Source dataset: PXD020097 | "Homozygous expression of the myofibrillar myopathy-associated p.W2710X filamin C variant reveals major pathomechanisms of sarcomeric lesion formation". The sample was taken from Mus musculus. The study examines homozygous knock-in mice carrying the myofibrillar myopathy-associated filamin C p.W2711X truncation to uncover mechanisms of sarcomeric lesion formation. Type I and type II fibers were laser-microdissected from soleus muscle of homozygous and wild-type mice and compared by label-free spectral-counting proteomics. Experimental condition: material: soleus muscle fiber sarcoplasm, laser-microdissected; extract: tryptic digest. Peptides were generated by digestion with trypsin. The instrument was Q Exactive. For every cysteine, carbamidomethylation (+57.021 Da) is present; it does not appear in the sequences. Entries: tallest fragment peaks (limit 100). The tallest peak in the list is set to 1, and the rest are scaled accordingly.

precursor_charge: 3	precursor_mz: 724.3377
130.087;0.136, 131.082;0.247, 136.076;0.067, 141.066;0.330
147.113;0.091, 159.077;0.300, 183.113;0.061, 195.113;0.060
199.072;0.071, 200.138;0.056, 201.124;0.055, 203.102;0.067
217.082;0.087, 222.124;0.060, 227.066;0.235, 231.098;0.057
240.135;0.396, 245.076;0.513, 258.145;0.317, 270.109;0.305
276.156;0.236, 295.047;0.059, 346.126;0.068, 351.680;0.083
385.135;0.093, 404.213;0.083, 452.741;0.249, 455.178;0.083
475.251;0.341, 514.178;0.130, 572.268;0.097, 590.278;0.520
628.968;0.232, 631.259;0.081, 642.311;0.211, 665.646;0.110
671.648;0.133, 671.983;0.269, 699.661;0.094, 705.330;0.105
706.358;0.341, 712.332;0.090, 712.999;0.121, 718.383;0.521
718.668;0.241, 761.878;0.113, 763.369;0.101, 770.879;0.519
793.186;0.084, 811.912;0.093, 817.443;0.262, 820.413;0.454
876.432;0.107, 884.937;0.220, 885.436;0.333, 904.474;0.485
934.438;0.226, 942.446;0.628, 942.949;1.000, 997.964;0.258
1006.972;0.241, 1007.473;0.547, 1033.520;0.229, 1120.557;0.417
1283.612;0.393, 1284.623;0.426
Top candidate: GTEDEVEKYSESVKDAQEK
Est. probability: 99%
PTMs: none | Theoretical neutral mass: 2169.9914 Da | Precursor mass error: -0.0 ppm | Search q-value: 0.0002 | From protein: Tropomyosin beta chain (Tpm2, P58774) | Taxon: Mus musculus | Order not shown by the fragments: V13-K14
Annotation: y1-NH3 at 130.087, a2 at 131.082, Imm-Y at 136.076, b2-H2O at 141.066, y1 at 147.113, b2 at 159.077, int(SE-H2O) at 199.072, int(TE-CO) at 203.102, int(SE) at 217.082, int(ED-H2O) at 227.066, int(TE) at 231.098, int(ED) at 245.076, y2-H2O at 258.145, b3-H2O at 270.109, y2 at 276.156, int(TED) at 346.126, b4-H2O at 385.135, y3 at 404.213, y8++ at 452.741, y4 at 475.251, b5-H2O at 514.178, y5-H2O at 572.268, y5 at 590.278, b6 at 631.259, y11++ at 642.311, y17+++ at 671.648, y17+++ isotope at 671.983, y18+++ at 705.330, y12++ at 706.358, precursor-NH3+++ at 718.668, y13-H2O++ at 761.878, y13++ at 770.879, y7 at 817.443, y14++ at 820.413, y15++ at 884.937, y15++ isotope at 885.436, y8 at 904.474, y16++ at 942.446, y16++ isotope at 942.949, y17-H2O++ at 997.964, y17++ at 1006.972, y17++ isotope at 1007.473, y9 at 1033.520, y10 at 1120.557, y11 at 1283.612, y11 isotope at 1284.623